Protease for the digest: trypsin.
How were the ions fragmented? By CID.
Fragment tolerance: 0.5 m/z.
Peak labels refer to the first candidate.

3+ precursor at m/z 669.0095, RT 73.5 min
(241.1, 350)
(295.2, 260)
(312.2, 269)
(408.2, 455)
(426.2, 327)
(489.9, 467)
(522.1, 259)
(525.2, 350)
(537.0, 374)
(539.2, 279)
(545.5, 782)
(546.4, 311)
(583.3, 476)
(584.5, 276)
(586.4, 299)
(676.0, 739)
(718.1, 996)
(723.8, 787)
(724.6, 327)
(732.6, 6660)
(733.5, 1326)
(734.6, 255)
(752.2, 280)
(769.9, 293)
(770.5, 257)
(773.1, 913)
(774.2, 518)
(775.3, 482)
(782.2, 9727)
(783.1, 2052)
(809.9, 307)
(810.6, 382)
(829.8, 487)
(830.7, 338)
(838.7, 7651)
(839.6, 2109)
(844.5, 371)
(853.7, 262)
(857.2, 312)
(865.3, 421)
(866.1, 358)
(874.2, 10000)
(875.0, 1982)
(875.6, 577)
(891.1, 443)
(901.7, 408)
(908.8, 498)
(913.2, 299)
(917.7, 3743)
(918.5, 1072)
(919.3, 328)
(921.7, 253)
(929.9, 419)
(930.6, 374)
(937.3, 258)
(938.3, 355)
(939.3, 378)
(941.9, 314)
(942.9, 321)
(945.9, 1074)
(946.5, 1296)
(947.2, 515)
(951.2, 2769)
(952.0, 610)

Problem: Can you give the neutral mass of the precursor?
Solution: Neutral mass = 3 × (m/z − 1.00728) = 2004.007 Da.

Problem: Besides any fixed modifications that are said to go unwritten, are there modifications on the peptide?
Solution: No, none to report.

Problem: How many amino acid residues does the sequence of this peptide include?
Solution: Residue count: 18.

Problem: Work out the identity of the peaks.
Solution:
* 408.2 = y(3)
* 732.6 = y(12)(2+)
* 782.2 = y(13)(2+)
* 838.7 = y(14)(2+)
* 874.2 = y(15)(2+)
* 917.7 = y(16)(2+)
* 945.9 = y(17)(2+)
* 770.5 = b(8)
* 773.1 = y(13)-H2O(2+)
* 241.1 = b(3)-H2O

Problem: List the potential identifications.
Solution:
#1 NGSALVIDEAGRERENFK (99%)

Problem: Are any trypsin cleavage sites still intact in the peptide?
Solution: The peptide has 2, after R12 and R14.

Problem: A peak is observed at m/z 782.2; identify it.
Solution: m/z 782.2 is due to y(13)(2+), that is, the last 13 residues (VIDEAGRERENFK), charge 2+.

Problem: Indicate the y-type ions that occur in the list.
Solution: y3, y12, y13, y14, y15, y16 and y17.

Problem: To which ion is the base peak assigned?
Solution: The peak at m/z 874.2 is y(15)(2+): the last 15 residues (ALVIDEAGRERENFK), charge 2+.